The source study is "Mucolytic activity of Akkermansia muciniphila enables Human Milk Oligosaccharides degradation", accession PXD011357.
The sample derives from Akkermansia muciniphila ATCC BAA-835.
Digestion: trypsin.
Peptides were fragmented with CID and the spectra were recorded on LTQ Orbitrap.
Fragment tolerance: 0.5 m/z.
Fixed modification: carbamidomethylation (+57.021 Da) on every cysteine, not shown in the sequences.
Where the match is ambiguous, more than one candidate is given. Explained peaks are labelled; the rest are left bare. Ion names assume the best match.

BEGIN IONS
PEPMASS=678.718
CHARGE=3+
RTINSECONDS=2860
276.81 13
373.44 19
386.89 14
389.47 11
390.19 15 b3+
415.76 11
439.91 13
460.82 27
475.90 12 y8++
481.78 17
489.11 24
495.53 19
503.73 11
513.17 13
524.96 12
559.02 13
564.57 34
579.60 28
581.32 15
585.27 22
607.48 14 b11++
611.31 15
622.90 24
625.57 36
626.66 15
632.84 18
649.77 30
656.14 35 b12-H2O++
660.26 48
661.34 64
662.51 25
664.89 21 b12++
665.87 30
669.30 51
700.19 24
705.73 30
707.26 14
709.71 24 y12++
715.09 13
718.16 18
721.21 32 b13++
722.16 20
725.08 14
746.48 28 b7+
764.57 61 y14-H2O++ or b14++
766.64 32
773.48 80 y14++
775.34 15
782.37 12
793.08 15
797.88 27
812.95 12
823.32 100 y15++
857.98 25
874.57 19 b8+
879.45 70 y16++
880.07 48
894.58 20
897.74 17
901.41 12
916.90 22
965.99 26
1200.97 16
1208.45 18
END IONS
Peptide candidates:
1. YLIVGAEKLPEDLSIAFR - secure
Theoretical neutral mass: 2033.1197 Da; Matched intensity: 31%; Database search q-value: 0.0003; Order not fixed by the main ion series: Y1-L2, G5-A6, L9-P10, S14-R18